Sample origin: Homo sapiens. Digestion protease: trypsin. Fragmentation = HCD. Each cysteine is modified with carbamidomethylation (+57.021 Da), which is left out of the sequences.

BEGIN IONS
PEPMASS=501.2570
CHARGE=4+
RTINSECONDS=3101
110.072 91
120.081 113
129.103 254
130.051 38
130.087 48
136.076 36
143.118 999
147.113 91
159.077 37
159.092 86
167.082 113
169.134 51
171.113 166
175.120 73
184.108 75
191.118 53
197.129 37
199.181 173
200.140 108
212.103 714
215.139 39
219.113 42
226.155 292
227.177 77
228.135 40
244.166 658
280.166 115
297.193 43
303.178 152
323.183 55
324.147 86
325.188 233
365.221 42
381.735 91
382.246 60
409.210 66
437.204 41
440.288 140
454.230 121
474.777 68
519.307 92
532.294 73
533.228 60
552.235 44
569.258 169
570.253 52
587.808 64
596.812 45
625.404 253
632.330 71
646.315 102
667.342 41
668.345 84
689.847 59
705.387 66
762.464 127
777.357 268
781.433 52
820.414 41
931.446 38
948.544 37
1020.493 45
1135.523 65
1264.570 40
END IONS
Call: GIPNIEDAEN[Deamidated]WHGKPVPK
Probability correct: 99%
Elemental formula: C90H136N24O28
Precursor mass error: +1.6 ppm
Matched intensity: 70%
Bonds covered: 11 of 17
Protein's organism: Homo sapiens
Measured neutral mass: 2000.999 Da
Explained peaks:
147.113,y1
244.166,y2
440.288,y4
625.404,y6
762.464,y7
381.735,y7²⁺
948.544,y8
474.777,y8²⁺
532.294,y9²⁺
596.812,y10²⁺
632.330,y11²⁺
689.847,y12²⁺
171.113,b2
129.103,y1-H2O
130.087,y1-NH3
226.155,y2-H2O
587.808,y10-H2O²⁺
143.118,a2
169.134,int(PV-CO)
184.108,int(PN-CO)
197.129,int(PV)
200.140,int(NI-CO)
212.103,int(PN)
228.135,int(NI)
323.183,int(HGK)
324.147,int(WH)
325.188,int(IPN)
382.246,int(GKPV)
454.230,int(PNIE)
569.258,int(PNIED)
110.072,imm H
159.092,imm W